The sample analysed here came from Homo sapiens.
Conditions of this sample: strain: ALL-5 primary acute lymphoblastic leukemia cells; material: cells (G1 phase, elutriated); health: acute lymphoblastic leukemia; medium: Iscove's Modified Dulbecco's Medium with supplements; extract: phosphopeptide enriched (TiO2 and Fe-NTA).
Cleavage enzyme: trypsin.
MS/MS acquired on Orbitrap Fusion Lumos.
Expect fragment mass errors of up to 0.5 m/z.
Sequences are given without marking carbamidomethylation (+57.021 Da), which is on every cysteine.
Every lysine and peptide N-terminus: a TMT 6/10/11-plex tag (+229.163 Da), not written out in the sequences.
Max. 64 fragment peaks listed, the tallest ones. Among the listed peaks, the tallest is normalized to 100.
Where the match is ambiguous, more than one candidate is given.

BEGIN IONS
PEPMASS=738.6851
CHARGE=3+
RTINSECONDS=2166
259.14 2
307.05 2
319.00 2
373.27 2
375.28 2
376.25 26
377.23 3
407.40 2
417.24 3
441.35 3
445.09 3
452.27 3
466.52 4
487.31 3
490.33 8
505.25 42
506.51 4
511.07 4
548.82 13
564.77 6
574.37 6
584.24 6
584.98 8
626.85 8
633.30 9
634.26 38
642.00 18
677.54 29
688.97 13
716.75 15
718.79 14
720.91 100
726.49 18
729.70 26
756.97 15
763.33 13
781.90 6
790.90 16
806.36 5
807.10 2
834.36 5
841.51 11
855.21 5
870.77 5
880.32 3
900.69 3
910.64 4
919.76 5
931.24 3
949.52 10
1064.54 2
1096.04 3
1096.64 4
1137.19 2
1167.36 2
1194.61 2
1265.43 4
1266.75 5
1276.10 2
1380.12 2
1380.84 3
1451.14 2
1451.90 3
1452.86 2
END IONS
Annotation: 376.25 is y1; 377.23 is b1; 487.31 is y2-H2O; 490.33 is b2; 505.25 is y2; 548.82 is b7-H3PO4++; 584.24 is b8-H3PO4++; 633.30 is b8++; 634.26 is y3; 642.00 is b9-H3PO4++; 677.54 is b10-H3PO4++; 726.49 is b10++; 763.33 is y4; 781.90 is b11-H2O++; 790.90 is b11++; 806.36 is b12-H3PO4++; 834.36 is y5; 841.51 is b5; 949.52 is y6; 1096.64 is b7-H3PO4; 1194.61 is b7; 1265.43 is b8
Possible sequences: {"FISTYS[+79.9663]WADAEEEK": "80%", "FIS[+79.9663]TYSWADAEEEK": "10%"}
The peaks do not settle the modification site.
Protein's organism: Homo sapiens